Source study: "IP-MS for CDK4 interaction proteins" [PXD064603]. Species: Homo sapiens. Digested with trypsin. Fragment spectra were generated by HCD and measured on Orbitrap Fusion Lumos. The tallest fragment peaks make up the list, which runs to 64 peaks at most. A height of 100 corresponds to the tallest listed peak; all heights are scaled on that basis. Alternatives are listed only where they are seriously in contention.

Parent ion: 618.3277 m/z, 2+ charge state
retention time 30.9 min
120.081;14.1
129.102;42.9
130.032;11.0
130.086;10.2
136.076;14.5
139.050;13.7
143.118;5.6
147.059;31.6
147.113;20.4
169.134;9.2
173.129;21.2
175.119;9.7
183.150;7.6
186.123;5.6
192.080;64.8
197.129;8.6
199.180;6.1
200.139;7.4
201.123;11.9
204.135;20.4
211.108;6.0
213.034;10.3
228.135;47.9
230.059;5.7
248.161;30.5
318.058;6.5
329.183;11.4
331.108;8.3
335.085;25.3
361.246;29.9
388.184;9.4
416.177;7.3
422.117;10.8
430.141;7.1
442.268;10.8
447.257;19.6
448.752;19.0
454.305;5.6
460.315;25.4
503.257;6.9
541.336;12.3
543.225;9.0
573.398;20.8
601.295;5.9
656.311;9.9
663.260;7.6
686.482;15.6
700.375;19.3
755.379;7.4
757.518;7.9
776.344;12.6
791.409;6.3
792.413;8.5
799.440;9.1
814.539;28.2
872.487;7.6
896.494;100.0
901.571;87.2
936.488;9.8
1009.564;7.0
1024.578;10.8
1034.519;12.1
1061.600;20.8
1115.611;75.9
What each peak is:
| m/z | ion |
|---|---|
| 147.11 | y1 +K |
| 248.16 | y2 +T |
| 361.25 | y3 +L |
| 460.32 | y4 +V |
| 573.40 | y5 +I |
| 686.48 | y6 +I |
| 757.52 | y7 +A |
| 814.54 | y8 +G |
| 901.57 | y9 +S |
| 1061.60 | y10 +C(cam) |
| 335.09 | b2 +C(pam)C(cam) |
| 422.12 | b3 +S |
| 663.26 | b6 +GAI |
| 776.34 | b7 +I |
| 129.10 | y1-H2O |
| 130.09 | y1-NH3 |
| 147.06 | a1 |
| 329.18 | int(SGAI) |
Candidate peptides:
  C(pam)C(cam)SGAIIVLTK: 90%
Molecular formula: C52H94N14O16S2; Monoisotopic mass: 1234.6414 Da; Precursor error: -0.4 ppm; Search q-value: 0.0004; Source protein: Pyruvate kinase PKM (PKM, P14618); Location: 423-433; Order taken from the database: none